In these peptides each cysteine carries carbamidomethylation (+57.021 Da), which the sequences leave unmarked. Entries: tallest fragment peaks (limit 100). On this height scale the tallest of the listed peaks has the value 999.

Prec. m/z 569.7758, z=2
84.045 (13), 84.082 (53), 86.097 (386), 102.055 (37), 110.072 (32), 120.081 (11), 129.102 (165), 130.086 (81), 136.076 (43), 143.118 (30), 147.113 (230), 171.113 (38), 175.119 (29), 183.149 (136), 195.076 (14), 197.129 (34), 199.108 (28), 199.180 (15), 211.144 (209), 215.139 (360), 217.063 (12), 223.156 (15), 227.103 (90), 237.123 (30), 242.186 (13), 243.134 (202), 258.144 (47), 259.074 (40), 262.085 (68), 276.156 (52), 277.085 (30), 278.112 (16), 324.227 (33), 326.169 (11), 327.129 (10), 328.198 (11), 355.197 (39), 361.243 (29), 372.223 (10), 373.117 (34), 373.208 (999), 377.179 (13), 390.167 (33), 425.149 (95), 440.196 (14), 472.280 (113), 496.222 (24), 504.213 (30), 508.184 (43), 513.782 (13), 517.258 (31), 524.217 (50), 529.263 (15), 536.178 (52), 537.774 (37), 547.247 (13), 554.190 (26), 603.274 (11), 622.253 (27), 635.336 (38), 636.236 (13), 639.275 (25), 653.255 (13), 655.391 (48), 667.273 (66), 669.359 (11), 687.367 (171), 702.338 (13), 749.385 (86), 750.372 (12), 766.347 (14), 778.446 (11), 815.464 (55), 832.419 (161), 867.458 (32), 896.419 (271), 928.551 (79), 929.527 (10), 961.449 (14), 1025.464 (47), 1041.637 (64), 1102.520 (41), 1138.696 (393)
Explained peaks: immonium E-H2O (84.045) | immonium K-NH3 (84.082) | immonium L/I (86.097) | immonium E (102.055) | y_1-H2O (129.102) | y_1-NH3 (130.086) | immonium Y (136.076) | y_1 (147.113) | int. VP (197.129) | int. PE-CO (199.108) | a_2 (215.139) | int. PE (227.103) | b_2 (243.134) | y_2-H2O (258.144) | int. EM[Oxidation]-H2O (259.074) | int. M[Oxidation]N (262.085) | y_2 (276.156) | int. EM[Oxidation] (277.085) | int. NY (278.112) | b_3-CH4SO (326.169) | y_3-H2O (355.197) | y_3 (373.208) | b_3 (390.167) | int. M[Oxidation]NY (425.149) | y_7-NH3 2+ (440.196) | y_4 (472.280) | b_4 (504.213) | int. M[Oxidation]NYV (524.217) | parent-CH4SO 2+ (537.774) | int. EM[Oxidation]NY (554.190) | b_5-CH4SO (603.274) | y_5 (635.336) | b_5 (667.273) | y_6 (749.385) | b_6 (766.347) | y_7-CH4SO (832.419) | y_7 (896.419) | y_8 (1025.464)
Shortlist:
  LEM[Oxidation]NYVPEK (firm, 99%)
Modifications: oxidation on M3 | Formula: C50H79N11O17S | Monoisotopic mass: 1137.5376 Da | Error: -0.5 ppm | Explained intensity: 68%

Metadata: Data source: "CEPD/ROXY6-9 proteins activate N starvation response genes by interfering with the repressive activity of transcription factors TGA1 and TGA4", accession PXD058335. The biological source of the sample is Arabidopsis thaliana. Proximity labeling (TurboID) was used to identify proteins near the glutaredoxin-like protein ROXY9/CEPD in Arabidopsis roots, to understand how CEPDs activate nitrogen starvation response genes through TGA1/TGA4 transcription factors. Roots from UBQ10:HA2-TurboID-ROXY9 lines (cepd quadruple mutant background) and a UBQ10:HA2-TurboID control line, grown under full-nutrition or full-to-low nitrogen transfer regimes, were biotin-labeled in 4 independent experiments. Sample conditions: strain: Col-0; material: root; treatment: biotin 150 µM, 1 h; extract: streptavidin pull-down of biotinylated proteins. Proteolysis: trypsin. MS used: Q Exactive HF. Fragments with a clear isotope pattern were recalculated as singly charged ions.